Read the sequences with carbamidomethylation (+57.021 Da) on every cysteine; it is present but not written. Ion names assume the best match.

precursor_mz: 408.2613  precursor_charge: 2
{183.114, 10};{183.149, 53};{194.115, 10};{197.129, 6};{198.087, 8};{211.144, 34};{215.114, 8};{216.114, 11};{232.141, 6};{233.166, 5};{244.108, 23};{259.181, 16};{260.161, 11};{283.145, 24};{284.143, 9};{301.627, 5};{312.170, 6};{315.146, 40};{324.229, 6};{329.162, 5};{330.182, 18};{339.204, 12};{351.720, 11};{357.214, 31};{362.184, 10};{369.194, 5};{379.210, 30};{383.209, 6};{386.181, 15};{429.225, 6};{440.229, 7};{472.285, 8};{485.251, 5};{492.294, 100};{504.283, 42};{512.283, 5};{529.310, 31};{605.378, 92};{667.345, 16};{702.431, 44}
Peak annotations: 183.15 [a2], 211.14 [b2], 215.11 [y2-NH3], 232.14 [y2], 324.23 [b3], 351.72 [y6(2+)], 362.18 [y3-NH3], 379.21 [y3], 492.29 [y4], 605.38 [y5], 702.43 [y6]
Top candidate: IPLLFGR (99%)
Mods: none | Precursor neutral mass: 814.508 Da | Cleavage: one end was not made by the enzyme

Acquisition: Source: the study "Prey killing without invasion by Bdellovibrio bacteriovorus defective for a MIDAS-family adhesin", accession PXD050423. Proteomics of empty E. coli prey bdelloplasts left after predation by a Bdellovibrio bacteriovorus mutant lacking the MIDAS adhesin gene bd0875. The aim was to show that predator proteins secreted during failed invasion remain in the dead prey. A single enriched sample was analysed. Recorded for this sample: organism: Escherichia coli prey with Bdellovibrio bacteriovorus predator; strain: B. bacteriovorus HD100 Δbd0875 on E. coli S17-1; material: empty bdelloplasts enriched by Percoll gradient; genotype: predator deletion of bd0875 (MIDAS adhesin). The sample was digested using trypsin. Instrument and fragmentation method: Q Exactive, HCD.